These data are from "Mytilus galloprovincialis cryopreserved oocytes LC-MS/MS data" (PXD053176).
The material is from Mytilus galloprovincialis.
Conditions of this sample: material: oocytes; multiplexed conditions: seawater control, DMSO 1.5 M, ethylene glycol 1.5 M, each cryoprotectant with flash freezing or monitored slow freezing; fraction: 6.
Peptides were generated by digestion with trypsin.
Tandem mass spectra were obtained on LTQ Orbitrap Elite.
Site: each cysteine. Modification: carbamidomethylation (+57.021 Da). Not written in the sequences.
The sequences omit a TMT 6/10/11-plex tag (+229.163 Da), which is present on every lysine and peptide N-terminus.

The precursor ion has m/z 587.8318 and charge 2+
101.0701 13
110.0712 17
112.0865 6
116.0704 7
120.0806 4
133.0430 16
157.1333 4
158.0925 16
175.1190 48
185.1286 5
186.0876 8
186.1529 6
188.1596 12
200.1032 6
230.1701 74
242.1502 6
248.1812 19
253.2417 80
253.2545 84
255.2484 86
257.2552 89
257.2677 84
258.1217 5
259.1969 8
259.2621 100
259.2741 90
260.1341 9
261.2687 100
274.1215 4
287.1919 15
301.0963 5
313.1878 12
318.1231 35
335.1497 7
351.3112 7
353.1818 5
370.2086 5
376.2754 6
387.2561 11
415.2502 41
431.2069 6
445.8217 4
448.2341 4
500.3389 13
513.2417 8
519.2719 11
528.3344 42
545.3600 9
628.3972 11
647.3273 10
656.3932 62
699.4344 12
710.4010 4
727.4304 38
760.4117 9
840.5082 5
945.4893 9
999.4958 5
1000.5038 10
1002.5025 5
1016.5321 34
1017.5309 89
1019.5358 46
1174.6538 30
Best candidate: GQLQALCR (prob. 99%)
Modified residues: only the fixed ones; Monoisotopic mass: 1173.6491 Da; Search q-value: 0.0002; Order not shown by the fragments: none
Ions assigned:
101.07 → Imm-Q
112.09 → Imm-R-NH3
133.04 → Imm-C(cam)
158.09 → y_1-NH3
175.12 → y_1
230.17 → tag ion
259.20 → a_1
287.19 → b_1
313.19 → int LQA
318.12 → y_2-NH3
335.15 → y_2
370.21 → int QLQ
387.26 → a_2
415.25 → b_2
431.21 → y_3-NH3
448.23 → y_3
500.34 → a_3
519.27 → y_4
528.33 → b_3
628.40 → a_4
647.33 → y_5
656.39 → b_4
699.43 → a_5
710.40 → b_5-NH3
727.43 → b_5
760.41 → y_6
840.51 → b_6
1174.65 → prec